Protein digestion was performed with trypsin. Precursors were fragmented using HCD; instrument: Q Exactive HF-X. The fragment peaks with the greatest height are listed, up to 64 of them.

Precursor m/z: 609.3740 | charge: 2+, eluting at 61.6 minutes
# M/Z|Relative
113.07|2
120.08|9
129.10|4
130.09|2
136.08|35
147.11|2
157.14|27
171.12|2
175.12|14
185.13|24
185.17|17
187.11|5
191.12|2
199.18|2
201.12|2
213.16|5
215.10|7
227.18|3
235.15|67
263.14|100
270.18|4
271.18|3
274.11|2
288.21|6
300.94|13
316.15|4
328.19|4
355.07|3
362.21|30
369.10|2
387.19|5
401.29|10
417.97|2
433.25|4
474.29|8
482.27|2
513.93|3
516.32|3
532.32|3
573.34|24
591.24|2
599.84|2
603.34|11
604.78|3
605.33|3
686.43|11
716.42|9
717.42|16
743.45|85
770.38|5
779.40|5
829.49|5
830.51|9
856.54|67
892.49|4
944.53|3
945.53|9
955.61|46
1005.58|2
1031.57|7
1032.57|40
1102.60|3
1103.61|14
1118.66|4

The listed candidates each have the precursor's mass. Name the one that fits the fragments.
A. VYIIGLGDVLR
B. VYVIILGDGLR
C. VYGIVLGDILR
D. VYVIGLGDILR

D, that is, VYVIGLGDILR.

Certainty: 99%
Peak labels: 263.14 b2, 743.45 y7, 235.15 a2, 856.54 y8, 955.61 y9, 136.08 imm(Y), 362.21 b3, 573.34 y5, 185.17 internal-VI-CO, 175.12 y1, 686.43 y6, 401.29 y3, 288.21 y2, 213.16 internal-VI, 270.18 internal-VIG, 1118.66 y10, 433.25 internal-YVIG, 227.18 internal-IL, 532.32 b5, 271.18 y2-NH3, 516.32 y4, 199.18 internal-IL-CO, 171.12 internal-IG